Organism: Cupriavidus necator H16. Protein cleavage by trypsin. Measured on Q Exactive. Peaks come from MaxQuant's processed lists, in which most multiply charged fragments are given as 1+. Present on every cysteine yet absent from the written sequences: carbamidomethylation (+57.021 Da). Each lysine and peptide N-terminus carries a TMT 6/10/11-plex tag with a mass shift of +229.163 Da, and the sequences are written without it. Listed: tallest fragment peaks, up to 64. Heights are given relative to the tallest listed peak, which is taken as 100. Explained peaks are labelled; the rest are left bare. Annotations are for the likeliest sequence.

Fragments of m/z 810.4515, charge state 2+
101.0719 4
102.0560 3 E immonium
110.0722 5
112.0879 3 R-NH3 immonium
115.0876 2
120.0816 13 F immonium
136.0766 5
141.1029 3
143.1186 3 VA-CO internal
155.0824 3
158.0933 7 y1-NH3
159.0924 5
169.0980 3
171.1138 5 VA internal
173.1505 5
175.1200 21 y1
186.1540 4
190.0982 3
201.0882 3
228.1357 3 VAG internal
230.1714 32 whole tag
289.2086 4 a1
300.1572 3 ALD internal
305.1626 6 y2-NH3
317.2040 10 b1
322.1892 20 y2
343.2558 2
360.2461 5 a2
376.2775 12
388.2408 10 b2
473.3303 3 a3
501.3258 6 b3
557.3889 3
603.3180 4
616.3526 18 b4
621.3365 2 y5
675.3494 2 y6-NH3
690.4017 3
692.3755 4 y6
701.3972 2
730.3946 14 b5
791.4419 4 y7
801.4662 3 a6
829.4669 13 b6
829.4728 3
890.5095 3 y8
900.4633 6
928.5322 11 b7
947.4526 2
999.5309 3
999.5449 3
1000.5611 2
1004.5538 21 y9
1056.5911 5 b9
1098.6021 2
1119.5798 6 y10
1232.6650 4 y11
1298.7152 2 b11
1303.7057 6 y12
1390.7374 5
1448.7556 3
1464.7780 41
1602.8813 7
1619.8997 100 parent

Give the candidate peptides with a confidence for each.
SALDNVVAGLEFR, probability 0.99

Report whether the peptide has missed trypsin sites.
Zero missed sites.

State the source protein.
ABC transporter ATP-binding protein (H16_A2382, Q0K944), residues 97 to 109.

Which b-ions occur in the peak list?
b1, b2, b3, b4, b5, b6, b7, b9 and b11.

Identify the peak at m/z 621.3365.
The m/z 621.3365 peak is y5, meaning the last 5 residues (GLEFR), charge 1+.